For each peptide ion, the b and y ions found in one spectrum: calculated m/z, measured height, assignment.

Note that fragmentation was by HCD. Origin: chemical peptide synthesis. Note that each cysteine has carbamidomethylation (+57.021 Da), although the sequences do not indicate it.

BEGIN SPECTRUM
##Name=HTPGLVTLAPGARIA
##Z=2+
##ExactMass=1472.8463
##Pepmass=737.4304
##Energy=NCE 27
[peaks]
203.139[3.0] [y2+]
239.114[100.0] [b2+]
506.272[3.0] [b5+]
584.352[12.0] [y6+]
605.341[3.0] [b6+]
618.377[20.0] [y13++]
655.389[6.0] [y7+]
668.901[7.0] [y14++]
768.473[3.0] [y8+]
819.472[2.0] [b8+]
869.520[11.0] [y9+]
890.509[5.0] [b9+]
968.589[7.0] [y10+]
1138.694[5.0] [y12+]
1235.747[97.0] [y13+]
1336.795[4.0] [y14+]
END SPECTRUM

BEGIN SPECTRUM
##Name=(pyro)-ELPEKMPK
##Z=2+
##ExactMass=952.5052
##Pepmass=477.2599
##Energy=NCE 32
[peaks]
147.113[7.0] [y1+]
225.123[4.0] [b2+]
244.166[23.0] [y2+]
322.176[3.0] [b3+]
365.202[100.0] [y6++]
375.206[10.0] [y3+]
503.301[10.0] [y4+]
579.314[1.0] [b5+]
632.344[13.0] [y5+]
710.354[7.0] [b6+]
729.396[18.0] [y6+]
807.407[1.0] [b7+]
END SPECTRUM

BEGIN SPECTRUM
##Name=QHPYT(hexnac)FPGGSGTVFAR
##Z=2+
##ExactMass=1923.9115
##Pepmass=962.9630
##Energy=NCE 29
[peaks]
175.119[2.0] [y1+]
266.125[63.0] [b2+]
363.178[3.0] [b3+]
393.224[3.0] [y3+]
474.749[2.0] [y10++]
650.362[2.0] [y6+]
737.394[2.0] [y7+]
794.416[2.0] [y8+]
830.404[2.0] [y14++]
851.437[6.0] [y9+]
948.490[100.0] [y10+]
1095.558[27.0] [y11+]
1659.801[27.0] [y14+]
END SPECTRUM

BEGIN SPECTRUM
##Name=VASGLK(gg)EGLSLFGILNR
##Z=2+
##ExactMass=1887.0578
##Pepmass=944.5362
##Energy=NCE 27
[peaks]
175.119[16.0] [y1+]
289.162[14.0] [y2+]
402.246[48.0] [y3+]
428.250[13.0] [b5+]
572.352[41.0] [y5+]
670.388[33.0] [b6+]
719.420[31.0] [y6+]
730.915[30.0] [y12++]
787.457[8.0] [y13++]
799.431[39.0] [b7+]
815.967[25.0] [y14++]
832.504[18.0] [y7+]
859.483[54.0] [y15++]
895.002[18.0] [y16++]
919.536[59.0] [y8+]
969.536[29.0] [b9+]
1032.620[8.0] [y9+]
1056.568[12.0] [b10+]
1089.641[100.0] [y10+]
1169.652[14.0] [b11+]
1218.684[77.0] [y11+]
1316.721[19.0] [b12+]
1460.822[27.0] [y12+]
1486.826[10.0] [b14+]
END SPECTRUM

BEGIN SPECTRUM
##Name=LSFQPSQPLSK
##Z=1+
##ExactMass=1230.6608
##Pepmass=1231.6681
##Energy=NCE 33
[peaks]
201.123[3.0] [b2+]
234.145[20.0] [y2+]
347.229[3.0] [y3+]
348.192[3.0] [b3+]
444.282[95.0] [y4+]
476.250[21.0] [b4+]
572.340[7.0] [y5+]
573.303[3.0] [b5+]
659.372[5.0] [y6+]
660.335[5.0] [b6+]
756.425[100.0] [y7+]
788.394[15.0] [b7+]
884.484[3.0] [y8+]
885.446[3.0] [b8+]
998.531[2.0] [b9+]
1031.552[6.0] [y9+]
1118.584[3.0] [y10+]
END SPECTRUM

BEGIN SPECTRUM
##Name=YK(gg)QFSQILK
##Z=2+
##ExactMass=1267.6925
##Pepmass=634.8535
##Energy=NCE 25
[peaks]
147.113[21.0] [y1+]
260.197[23.0] [y2+]
373.281[8.0] [y3+]
406.208[39.0] [b2+]
448.717[2.0] [b6++]
501.340[5.0] [y4+]
505.259[4.0] [b7++]
534.267[21.0] [b3+]
553.322[35.0] [y8++]
561.801[3.0] [b8++]
588.372[19.0] [y5+]
681.336[8.0] [b4+]
735.440[39.0] [y6+]
768.367[4.0] [b5+]
863.499[100.0] [y7+]
896.426[11.0] [b6+]
1009.510[21.0] [b7+]
1105.636[5.0] [y8+]
1122.594[18.0] [b8+]
END SPECTRUM

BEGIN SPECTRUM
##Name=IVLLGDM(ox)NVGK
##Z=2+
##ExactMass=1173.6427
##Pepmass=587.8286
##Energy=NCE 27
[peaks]
147.113[1.0] [y1+]
204.134[9.0] [y2+]
213.160[100.0] [b2+]
303.203[2.0] [y3+]
326.244[55.0] [b3+]
417.246[2.0] [y4+]
425.210[10.0] [y8++]
439.328[5.0] [b4+]
481.752[26.0] [y9++]
531.287[2.0] [y10++]
564.281[6.0] [y5+]
679.308[6.0] [y6+]
736.329[80.0] [y7+]
849.413[42.0] [y8+]
962.498[57.0] [y9+]
971.523[1.0] [b9+]
1061.566[4.0] [y10+]
END SPECTRUM

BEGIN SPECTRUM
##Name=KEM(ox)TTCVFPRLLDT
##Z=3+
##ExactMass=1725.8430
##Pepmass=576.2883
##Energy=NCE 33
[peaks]
120.066[66.0] [y1+]
235.092[22.0] [y2+]
258.145[3.0] [b2+]
304.141[5.0] [b5++]
357.711[8.0] [y6++]
384.157[4.0] [b6++]
405.180[4.0] [b3+]
431.245[3.0] [y7++]
506.228[4.0] [b4+]
507.225[1.0] [b8++]
607.276[13.0] [b5+]
617.362[3.0] [y5+]
633.802[7.0] [b10++]
690.344[7.0] [b11++]
714.414[100.0] [y6+]
746.886[9.0] [b12++]
767.306[28.0] [b6+]
804.400[16.0] [b13++]
861.483[24.0] [y7+]
866.375[25.0] [b7+]
960.551[5.0] [y8+]
1013.443[2.0] [b8+]
END SPECTRUM